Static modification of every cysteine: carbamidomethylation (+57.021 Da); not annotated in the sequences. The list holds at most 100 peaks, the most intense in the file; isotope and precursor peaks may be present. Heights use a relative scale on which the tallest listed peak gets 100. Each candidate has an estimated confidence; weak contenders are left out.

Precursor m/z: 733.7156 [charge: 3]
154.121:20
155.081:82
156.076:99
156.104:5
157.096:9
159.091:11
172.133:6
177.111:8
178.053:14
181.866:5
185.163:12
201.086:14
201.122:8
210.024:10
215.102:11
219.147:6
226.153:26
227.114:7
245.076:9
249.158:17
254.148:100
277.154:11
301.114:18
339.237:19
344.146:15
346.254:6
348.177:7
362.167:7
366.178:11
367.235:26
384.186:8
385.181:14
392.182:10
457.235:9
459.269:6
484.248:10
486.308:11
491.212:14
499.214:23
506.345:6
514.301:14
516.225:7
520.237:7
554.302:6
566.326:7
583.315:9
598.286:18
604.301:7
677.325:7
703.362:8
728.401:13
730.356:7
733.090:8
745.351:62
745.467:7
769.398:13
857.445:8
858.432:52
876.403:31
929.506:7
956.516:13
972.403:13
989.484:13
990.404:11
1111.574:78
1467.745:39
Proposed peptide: YIDQGVAELVPGVLFVDEVH - 0.99
Molecular formula: C102H155N23O31 | Monoisotopic mass: 2198.1259 Da | Matched intensity: 54% | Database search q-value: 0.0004 | Observed mass: 2198.125 Da | Residues whose order the peaks leave open: Y1-I2, G5-E8, P11-V13, E18-V19
Labelled peaks: int. VPG 254.148, y1+ 156.076, y10+ 1111.574, y6+ 745.351, y7+ 858.432, b8+ 876.403, int. LVPG 367.235, y4+ 499.214, y5+ 598.286, int. DQG 301.114, a2+ 249.158, int. VDE 344.146, int. PGVLF 514.301, int. FVDE 491.212, b9+ 989.484, b2+ 277.154, y3-H2O+ 366.178, b3+ 392.182, y3+ 384.186, b4+ 520.237, int. FVD 362.167

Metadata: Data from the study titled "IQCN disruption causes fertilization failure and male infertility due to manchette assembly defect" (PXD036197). Species sampled: Mus musculus. Experimental condition: strain: C57BL/6J; material: testis; time: 8 weeks of age; extract: calmodulin immunoprecipitation eluate. Cleaved with trypsin. Data were collected on Q Exactive HF. Fragments with a clear isotope pattern were recalculated as singly charged ions.